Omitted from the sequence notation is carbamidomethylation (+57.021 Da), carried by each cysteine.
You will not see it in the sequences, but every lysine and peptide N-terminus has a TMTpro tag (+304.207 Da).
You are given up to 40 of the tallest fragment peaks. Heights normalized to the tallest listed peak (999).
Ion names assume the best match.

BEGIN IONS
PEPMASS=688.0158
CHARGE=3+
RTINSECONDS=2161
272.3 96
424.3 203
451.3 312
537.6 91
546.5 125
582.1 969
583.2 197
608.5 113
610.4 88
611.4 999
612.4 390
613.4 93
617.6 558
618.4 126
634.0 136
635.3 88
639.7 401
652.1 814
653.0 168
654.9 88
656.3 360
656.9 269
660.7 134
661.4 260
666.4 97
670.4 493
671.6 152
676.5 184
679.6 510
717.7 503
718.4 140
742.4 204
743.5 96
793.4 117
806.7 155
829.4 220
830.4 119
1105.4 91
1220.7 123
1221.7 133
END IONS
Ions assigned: y_1 = 451.3 | y_2 = 611.4 | y_3 = 742.4 | y_4 = 829.4 | b_7^2+ = 546.5 | b_8^2+ = 582.1 | b_9^2+ = 617.6 | b_10^2+ = 660.7 | b_12^2+ = 806.7 | b_9-H2O^2+ = 608.5 | b_10-H2O^2+ = 652.1 | b_11-H2O^2+ = 717.7 | y_2 iso1 = 612.4 | y_3 iso1 = 743.5 | y_4 iso1 = 830.4
Candidates, best first: {"NSQQNSQAASMCK": "90%"}
Monoisotopic mass: 2061.0229 Da
Matched intensity: 55%
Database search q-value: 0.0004
Protein match: FKBP-associated protein, isoform CRA_a (Glmn, A6KPI8)
Measured neutral mass: 2061.026 Da
Order not fixed by the main ion series: N1-Q7

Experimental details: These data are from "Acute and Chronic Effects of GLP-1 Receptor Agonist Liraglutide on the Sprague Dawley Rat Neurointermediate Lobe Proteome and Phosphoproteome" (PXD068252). Species sampled: Rattus norvegicus. Experimental condition: material: neurointermediate lobe of pituitary; strain: Sprague Dawley; fraction: 10. The protease here was trypsin. Tandem mass spectra were obtained on Orbitrap Fusion Lumos by means of CID fragmentation. MS2 resolution: low (0.5 m/z tolerance).